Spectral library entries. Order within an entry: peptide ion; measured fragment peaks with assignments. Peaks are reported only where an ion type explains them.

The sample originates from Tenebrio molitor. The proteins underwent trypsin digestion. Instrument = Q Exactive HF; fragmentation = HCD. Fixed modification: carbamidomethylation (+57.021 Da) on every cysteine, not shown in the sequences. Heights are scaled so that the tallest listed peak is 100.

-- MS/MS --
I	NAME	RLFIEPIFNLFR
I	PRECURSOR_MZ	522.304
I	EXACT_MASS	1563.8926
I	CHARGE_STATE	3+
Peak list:
m=120.081 i=64 imm F
m=158.092 i=4 y1-NH3
m=175.119 i=21 y1
m=183.149 i=30 int(PI-CO)
m=200.140 i=4 int(NL-CO)
m=211.144 i=10 int(PI)
m=228.134 i=5 int(NL)
m=233.164 i=6 int(LF-CO)
m=261.159 i=5 int(LF)
m=262.119 i=12 int(FN)
m=305.161 i=7 y2-NH3
m=322.187 i=7 y2
m=340.180 i=3 y5-NH3^2
m=375.203 i=6 int(IFN)
m=378.721 i=3 b6^2
m=389.265 i=3 a3
m=400.232 i=4 b3-NH3
m=417.261 i=24 b3
m=435.270 i=10 y3
m=453.760 i=3 y7^2
m=502.348 i=18 a4
m=530.344 i=41 b4
m=549.314 i=30 y4
m=631.393 i=21 a5
m=642.359 i=5 b5-NH3
m=659.387 i=100 b5
m=679.354 i=6 y5-NH3
m=696.382 i=90 y5
m=756.436 i=5 b6
m=809.465 i=13 y6
m=841.531 i=16 a7
m=869.519 i=9 b7
m=906.517 i=24 y7
Posterior probability: 0.99